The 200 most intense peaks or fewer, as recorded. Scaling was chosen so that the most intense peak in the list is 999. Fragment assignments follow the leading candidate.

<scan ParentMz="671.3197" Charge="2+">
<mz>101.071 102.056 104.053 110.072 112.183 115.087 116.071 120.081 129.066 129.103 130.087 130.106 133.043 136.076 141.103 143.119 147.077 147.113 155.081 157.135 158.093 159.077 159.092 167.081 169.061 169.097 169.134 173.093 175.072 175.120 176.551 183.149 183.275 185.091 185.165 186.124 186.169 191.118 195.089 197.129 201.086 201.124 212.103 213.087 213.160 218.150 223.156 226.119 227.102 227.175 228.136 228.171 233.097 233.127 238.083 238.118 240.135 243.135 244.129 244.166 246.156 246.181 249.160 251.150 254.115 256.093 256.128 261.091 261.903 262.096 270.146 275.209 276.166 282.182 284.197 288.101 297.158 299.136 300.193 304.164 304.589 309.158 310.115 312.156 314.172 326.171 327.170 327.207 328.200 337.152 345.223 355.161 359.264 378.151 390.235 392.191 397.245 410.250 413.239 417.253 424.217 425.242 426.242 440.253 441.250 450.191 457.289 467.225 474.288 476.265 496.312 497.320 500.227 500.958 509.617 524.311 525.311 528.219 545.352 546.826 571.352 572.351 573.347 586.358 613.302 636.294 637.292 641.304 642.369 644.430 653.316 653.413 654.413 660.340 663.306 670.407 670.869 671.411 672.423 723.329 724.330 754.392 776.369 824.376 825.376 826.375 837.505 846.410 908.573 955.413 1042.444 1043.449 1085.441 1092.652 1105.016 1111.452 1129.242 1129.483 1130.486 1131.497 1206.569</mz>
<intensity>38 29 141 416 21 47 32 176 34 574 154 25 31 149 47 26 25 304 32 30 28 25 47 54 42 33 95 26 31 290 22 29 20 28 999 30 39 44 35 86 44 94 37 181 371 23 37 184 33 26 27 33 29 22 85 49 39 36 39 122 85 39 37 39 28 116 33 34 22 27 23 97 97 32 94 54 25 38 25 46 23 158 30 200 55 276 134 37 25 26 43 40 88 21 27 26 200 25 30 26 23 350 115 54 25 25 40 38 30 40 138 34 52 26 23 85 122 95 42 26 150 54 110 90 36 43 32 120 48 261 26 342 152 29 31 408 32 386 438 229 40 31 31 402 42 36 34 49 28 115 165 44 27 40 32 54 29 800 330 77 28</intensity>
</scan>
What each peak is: imm(M) 104.05, imm(C(cam)) 133.04, y1-NH3+ 158.09, y1+ 175.12, a2+ 185.17, a2+ isotope 186.17, b2+ 213.16, y2+ 246.16, b3-H2O+ 282.18, b3+ 300.19, y3-NH3+ 328.20, y3+ 345.22, y4+ 476.27, y5+ 636.29, y5+ isotope 637.29, y6+ 723.33, y6+ isotope 724.33, y7+ 824.38, y7+ isotope 825.38, y7+ 2nd isotope 826.38, y8+ 955.41, y9+ 1042.44, y9+ isotope 1043.45, y10-H2O+ 1111.45, y10+ 1129.48, y10+ isotope 1130.49, y10+ 2nd isotope 1131.50
Proposed peptide: VISSMTSC(+57.02)MVAR
P(correct): 0.99
Runners-up: none
Mods: carbamidomethylation on C8 | Elemental formula: C53H96N16O18S3 | Calculated monoisotopic mass: 1340.6251 Da | Precursor mass error: -0.2 ppm | Share of listed intensity explained: 30% | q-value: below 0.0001 | Organism: Neurospora crassa | Order not shown by the fragments: V1-I2

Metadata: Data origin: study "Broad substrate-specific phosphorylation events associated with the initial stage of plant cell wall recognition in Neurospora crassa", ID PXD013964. Sample: Neurospora crassa. The sample: strain: FGSC 2489; genotype: wild type; medium: Vogel's salts, pre-grown on 2% sucrose; treatment: D-xylose; dose: 2 mM; time: 2 minute. Protease: trypsin. MS/MS acquired on Q Exactive.